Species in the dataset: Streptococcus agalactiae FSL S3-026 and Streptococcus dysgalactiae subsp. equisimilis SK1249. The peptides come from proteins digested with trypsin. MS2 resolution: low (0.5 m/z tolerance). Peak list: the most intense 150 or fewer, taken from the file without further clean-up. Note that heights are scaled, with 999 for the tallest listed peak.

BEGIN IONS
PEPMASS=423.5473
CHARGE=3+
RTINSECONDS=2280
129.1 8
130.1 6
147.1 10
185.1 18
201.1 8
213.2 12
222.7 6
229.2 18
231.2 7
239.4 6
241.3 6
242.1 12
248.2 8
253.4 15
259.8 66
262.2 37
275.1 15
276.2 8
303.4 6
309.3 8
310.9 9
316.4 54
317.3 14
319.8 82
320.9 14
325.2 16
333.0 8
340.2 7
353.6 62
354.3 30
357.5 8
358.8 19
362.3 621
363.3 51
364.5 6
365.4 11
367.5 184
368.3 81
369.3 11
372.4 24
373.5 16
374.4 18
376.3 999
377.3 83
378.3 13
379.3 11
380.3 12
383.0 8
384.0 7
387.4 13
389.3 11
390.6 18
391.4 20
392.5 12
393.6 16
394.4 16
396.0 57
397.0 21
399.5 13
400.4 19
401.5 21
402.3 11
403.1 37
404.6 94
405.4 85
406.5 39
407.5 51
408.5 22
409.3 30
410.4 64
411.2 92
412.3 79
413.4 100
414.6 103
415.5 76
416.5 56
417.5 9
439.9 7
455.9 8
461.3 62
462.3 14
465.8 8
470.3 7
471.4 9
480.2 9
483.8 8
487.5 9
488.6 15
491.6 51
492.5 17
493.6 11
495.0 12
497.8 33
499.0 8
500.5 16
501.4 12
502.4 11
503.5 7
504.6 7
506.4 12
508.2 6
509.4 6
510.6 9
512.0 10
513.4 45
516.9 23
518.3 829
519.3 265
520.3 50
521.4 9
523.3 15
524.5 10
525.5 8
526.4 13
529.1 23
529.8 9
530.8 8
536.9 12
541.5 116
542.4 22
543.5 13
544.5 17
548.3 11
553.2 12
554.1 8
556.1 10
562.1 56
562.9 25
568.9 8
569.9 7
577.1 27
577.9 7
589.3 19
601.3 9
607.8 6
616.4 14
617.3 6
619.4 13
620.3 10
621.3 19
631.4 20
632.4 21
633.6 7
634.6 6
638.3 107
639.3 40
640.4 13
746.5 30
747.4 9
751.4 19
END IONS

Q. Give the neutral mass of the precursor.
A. The value is 1267.620 Da, the product of (m/z − 1.00728) and 3.

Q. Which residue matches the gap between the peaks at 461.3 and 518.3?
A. The distance between the peaks is 57.0, which fits the residue mass of glycine (G), 57.0.

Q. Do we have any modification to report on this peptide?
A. No reportable modification.

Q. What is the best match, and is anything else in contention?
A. SAHVQDIGWQK
Probability: 85%
Other contenders: none of these 15%

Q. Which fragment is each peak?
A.
b5²⁺	262.2
y5²⁺	316.4
b6²⁺	319.8
b7²⁺	376.3
b8²⁺	404.6
y3	461.3
y3 M+1	462.3
b9²⁺	497.8
y4	518.3
y4 M+1	519.3
y5	631.4
b6	638.3
b6 M+1	639.3
y6	746.5
y6 M+1	747.4

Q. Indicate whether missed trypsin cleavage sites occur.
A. No missed cleavages.

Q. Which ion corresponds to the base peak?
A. m/z 376.3 represents b7²⁺, namely the first 7 residues (SAHVQDI), charge 2+.

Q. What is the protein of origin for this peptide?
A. GBS Bsp-like repeat-containing protein (QP229_09800, A0AAW6XXK7, Streptococcus agalactiae), residues 153 to 163 (shared; other genes: 6).